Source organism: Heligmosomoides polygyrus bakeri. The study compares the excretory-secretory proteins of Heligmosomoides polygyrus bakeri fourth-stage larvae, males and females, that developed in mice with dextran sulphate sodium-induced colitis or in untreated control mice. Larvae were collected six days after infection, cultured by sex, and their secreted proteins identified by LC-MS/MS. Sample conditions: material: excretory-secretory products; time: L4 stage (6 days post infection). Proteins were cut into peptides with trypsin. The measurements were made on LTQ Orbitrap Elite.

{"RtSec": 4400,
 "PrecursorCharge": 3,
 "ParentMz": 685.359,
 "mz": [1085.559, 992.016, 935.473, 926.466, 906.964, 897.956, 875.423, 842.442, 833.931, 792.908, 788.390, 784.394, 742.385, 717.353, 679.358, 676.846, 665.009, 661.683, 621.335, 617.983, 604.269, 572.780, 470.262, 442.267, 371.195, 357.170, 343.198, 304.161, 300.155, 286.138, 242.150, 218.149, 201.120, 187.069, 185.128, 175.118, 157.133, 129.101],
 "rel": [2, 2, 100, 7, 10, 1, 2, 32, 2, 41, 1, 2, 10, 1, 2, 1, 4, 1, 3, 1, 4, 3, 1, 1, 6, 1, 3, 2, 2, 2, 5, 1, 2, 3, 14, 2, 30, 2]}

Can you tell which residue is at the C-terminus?
That is arginine (R).

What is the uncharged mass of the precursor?
A neutral mass of 2053.055 Da follows from (m/z − 1.00728) × 3.

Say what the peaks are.
157.133 is a2, 175.118 is y1, 185.128 is b2, 187.069 is int(GE), 242.150 is b3, 286.138 is int(GEV), 300.155 is int(LGE), 304.161 is y2, 343.198 is a4, 371.195 is b4, 442.267 is a5, 470.262 is b5, 604.269 is y5, 621.335 is y11(2+), 661.683 is y18(3+), 676.846 is y12-NH3(2+), 679.358 is precursor-H2O(3+), 717.353 is y6, 742.385 is y13(2+), 784.394 is y14-NH3(2+), 788.390 is y7, 792.908 is y14(2+), 833.931 is y15-NH3(2+), 842.442 is y15(2+), 875.423 is y8, 897.956 is y16-H2O(2+), 906.964 is y16(2+), 926.466 is y17-H2O(2+), 935.473 is y17(2+), 992.016 is y18(2+), 1085.559 is y10

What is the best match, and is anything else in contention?
ALGEVTNQRPISALGNEER (99%)